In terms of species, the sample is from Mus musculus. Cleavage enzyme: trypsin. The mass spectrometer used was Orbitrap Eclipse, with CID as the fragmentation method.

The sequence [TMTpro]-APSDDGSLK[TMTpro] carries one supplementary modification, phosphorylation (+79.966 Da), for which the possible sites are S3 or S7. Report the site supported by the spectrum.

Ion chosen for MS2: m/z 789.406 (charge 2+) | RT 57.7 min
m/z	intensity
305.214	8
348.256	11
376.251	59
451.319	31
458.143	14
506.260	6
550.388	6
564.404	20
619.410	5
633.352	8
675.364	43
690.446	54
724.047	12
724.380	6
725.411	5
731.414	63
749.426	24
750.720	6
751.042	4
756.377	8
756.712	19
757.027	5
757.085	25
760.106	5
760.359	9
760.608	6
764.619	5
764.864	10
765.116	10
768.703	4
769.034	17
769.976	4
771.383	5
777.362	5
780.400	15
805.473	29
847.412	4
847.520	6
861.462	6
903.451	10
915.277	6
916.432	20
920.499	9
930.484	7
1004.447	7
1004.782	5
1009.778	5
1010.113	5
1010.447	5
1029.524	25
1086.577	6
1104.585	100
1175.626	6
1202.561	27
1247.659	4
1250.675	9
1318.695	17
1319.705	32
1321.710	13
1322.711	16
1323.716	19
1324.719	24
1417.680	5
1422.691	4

When tested against b(4) at 675.364, b(6) at 847.412 and y(5) at 903.451, the placement at S7 holds and the placement at S3 does not. S7 is the modified position, so the peptide reads [TMTpro]-APSDDGS[Phospho]LK[TMTpro].

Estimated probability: 99%
Fragment matches: y(8)-H3PO4 = 1104.585, b(1) = 376.251, y(4)-H3PO4 = 690.446, b(4) = 675.364, y(1) = 451.319, y(5)-H3PO4 = 805.473, y(8) = 1202.561, b(8)-H3PO4 = 1029.524, b(7)-H3PO4 = 916.432, y(2) = 564.404, precursor-H2O++ = 780.400, a(1) = 348.256, y(5) = 903.451, y(6)-H3PO4 = 920.499, intact tag = 305.214, b(6) = 847.412